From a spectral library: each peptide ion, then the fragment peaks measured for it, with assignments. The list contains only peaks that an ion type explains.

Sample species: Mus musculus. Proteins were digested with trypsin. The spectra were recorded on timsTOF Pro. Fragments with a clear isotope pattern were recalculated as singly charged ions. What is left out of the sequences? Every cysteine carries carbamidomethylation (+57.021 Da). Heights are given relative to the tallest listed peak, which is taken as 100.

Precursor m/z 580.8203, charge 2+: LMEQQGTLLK
217.135	5	a(2)
257.126	2	int QQ
260.195	8	y(2)
261.090	7	int ME
269.123	5	int QGT-18
287.133	7	int QGT
368.154	8	int EQQ-18
373.279	15	y(3)
374.178	6	b(3)
385.237	5	y(7)-18^2+
386.165	6	int EQQ
389.149	10	int MEQ
400.218	10	int QGTL
474.329	17	y(4)
531.347	48	y(5)
641.395	12	y(6)-18
642.381	44	y(6)-17
659.409	53	y(6)
769.456	12	y(7)-18
770.351	8	b(7)-18
770.441	48	y(7)-17
787.469	48	y(7)
883.421	2	b(8)-18
898.500	11	y(8)-18
899.486	18	y(8)-17
916.509	100	y(8)
1029.543	3	y(9)-18
1047.550	39	y(9)
Confidence: 0.99